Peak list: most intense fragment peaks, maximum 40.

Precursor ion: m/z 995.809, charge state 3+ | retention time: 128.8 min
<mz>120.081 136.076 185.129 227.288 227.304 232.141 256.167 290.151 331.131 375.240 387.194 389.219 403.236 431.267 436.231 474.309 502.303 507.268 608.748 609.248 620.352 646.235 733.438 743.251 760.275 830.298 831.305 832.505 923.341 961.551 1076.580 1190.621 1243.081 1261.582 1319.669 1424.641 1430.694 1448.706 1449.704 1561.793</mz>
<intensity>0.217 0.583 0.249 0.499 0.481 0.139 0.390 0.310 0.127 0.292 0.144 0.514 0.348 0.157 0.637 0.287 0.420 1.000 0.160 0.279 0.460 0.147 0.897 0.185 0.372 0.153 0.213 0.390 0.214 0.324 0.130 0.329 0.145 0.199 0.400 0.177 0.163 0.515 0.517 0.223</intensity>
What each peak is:
y2+ +GR	232.141
y4+ +GF	436.231
y5+ +A	507.268
y6+ +I	620.352
y7+ +L	733.438
y8+ +V	832.505
y9+ +E	961.551
y10+ +D	1076.580
y11+ +N	1190.621
y12+ +E	1319.669
y13+ +E	1448.706
y14+ +I	1561.793
b2+ +IA	185.129
b3+ +A	256.167
b4+ +F	403.236
b5+ +V	502.303
b12+	1261.582
b13+ +Y	1424.641
y13-H2O+	1430.694
a4+	375.240
a5+	474.309
internal AAF	290.151
internal AAFV	389.219
internal PNDGC(+45.99)L	646.235
Imm-F	120.081
Imm-Y	136.076
y13+ M+1	1449.704
Rank 1: IAAFVPNDGC(+45.99)LNYIEENDEVLIAGFGR
Reliability: 99%
Theoretical neutral mass: 2984.4048 Da; Share of listed intensity explained: 77%; Cleavages seen: 17 of 26; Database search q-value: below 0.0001; Observed mass: 2984.405 Da

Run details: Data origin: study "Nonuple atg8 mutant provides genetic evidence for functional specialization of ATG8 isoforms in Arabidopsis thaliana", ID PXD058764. organism=Arabidopsis thaliana. Recorded for this sample: strain: Col-0; material: seedlings, 7-day-old; extract: streptavidin pull-down of biotinylated proteins, on-bead trypsin digest. The sample was digested using trypsin. The peptide ions were fragmented by HCD; the mass spectrometer was Orbitrap Exploris 480.